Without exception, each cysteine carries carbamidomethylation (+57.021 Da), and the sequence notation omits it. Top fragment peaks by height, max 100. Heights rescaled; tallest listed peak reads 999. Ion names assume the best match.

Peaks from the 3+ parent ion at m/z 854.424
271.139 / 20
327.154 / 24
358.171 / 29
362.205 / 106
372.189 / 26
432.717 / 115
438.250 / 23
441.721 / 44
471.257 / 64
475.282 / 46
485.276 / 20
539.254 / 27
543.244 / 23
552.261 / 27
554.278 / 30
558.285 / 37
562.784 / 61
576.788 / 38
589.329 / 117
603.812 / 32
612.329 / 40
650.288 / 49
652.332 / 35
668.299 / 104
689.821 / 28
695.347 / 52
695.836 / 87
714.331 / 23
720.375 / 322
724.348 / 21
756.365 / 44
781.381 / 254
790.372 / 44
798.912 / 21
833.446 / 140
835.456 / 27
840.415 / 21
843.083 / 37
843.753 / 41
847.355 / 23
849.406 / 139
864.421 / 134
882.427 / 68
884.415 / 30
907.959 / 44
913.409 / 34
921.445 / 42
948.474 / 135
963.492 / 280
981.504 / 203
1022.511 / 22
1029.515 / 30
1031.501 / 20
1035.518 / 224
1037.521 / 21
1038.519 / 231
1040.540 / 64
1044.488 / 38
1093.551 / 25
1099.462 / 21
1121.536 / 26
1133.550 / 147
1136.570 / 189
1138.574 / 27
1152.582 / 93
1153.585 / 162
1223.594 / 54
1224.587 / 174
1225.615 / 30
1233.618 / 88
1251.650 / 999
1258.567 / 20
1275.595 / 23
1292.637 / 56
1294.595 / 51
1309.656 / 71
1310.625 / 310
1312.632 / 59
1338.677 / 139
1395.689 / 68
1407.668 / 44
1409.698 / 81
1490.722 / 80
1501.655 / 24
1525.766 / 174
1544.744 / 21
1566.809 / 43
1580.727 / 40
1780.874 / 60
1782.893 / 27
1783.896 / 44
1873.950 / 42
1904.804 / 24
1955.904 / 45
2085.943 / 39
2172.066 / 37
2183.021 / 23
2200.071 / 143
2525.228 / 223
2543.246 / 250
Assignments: y3+ (362.205), y4+ (475.282), y5+ (589.329), y6+ (720.375), y7+ (833.446), y8+ (948.474), y9+ (1035.518), y10+ (1136.570), y11+ (1223.594), y12+ (1310.625), y13+ (1409.698), y15+ (1580.727), y16++ (840.415), y17+ (1780.874), b6+ (668.299), b7+ (781.381), b8+ (882.427), b8++ (441.721), b9+ (981.504), b10+ (1038.519), b11+ (1152.582), b11++ (576.788), b12+ (1251.650), b13+ (1338.677), b18++ (921.445), b21+ (2200.071), y12-H2O+ (1292.637), b6-H2O+ (650.288), b8-H2O+ (864.421), b8-H2O++ (432.717), b9-H2O+ (963.492), b12-H2O+ (1233.618), b14-H2O+ (1407.668), b19-NH3+ (1955.904), b21-NH3+ (2183.021), a21+ (2172.066), internal VGN (271.139), internal GNVS (358.171), internal TVGN (372.189)
ID: SHNDLTITVGNVSSTSDIMNLTNK
Confidence: firm, 99%
Elemental formula: C105H177N31O41S; Intensity explained: 61%; Backbone bonds with an ion: 16 of 23; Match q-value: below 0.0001; Protein: Lipocalin-like domain-containing protein (SAMN05444388_102407, A0A1M5J6U0); Precursor neutral mass: 2560.250 Da; Order not shown by the fragments: S1-T6, T22-K24

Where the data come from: Material from Flavobacterium johnsoniae was analysed. Membranes pelleted by ultracentrifugation, inner membrane solubilized with N-lauroylsarcosine; FASP trypsin digestion; nanoElute2 60 min gradient, C18 25 cm column; timsTOF Pro PASEF; PEAKS label-free quantification. Proteolytic enzyme: trypsin. Tandem mass spectra were obtained on timsTOF Pro.